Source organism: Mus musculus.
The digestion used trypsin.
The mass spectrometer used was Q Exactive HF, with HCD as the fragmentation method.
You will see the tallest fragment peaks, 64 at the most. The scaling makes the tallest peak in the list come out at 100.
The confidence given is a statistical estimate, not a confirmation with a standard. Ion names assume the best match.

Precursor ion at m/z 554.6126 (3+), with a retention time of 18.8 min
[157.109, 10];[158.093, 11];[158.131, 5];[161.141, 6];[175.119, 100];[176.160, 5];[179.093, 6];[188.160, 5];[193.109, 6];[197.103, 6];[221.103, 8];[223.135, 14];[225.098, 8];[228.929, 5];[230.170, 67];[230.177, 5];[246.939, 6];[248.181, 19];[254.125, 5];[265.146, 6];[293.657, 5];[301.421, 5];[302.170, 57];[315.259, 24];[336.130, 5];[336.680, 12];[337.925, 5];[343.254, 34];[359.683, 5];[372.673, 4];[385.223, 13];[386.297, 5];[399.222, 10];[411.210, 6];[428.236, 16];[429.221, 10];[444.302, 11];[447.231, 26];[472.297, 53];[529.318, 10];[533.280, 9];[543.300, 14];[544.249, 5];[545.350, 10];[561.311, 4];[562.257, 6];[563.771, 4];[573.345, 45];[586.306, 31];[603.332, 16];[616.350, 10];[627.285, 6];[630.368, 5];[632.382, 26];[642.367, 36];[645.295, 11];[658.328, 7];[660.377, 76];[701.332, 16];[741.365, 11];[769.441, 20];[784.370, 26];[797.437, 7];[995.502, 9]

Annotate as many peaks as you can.
157.11 y1-H2O, 158.09 y1-NH3, 175.12 y1, 197.10 SH-CO internal, 223.14 y3++, 225.10 SH internal, 230.17 cleaved tag, 265.15 y4-NH3++, 293.66 y5-NH3++, 302.17 y5++, 315.26 a1, 343.25 b1, 359.68 y6++, 399.22 b5++, 428.24 y3-NH3, 429.22 GTNR internal, 444.30 a2, 472.30 b2, 533.28 parent-CH4SO+++, 545.35 a3, 573.35 b3, 586.31 y5-NH3, 603.33 y5, 632.38 a4, 642.37 b4-H2O, 660.38 b4, 701.33 y6-NH3, 769.44 a5, 797.44 b5, 995.50 b7-CH4SO

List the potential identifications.
[+229.1629]-IETSHM[+15.9949]DGTNRR
Conf.: high

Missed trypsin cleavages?
Count: 1. Location: after R11.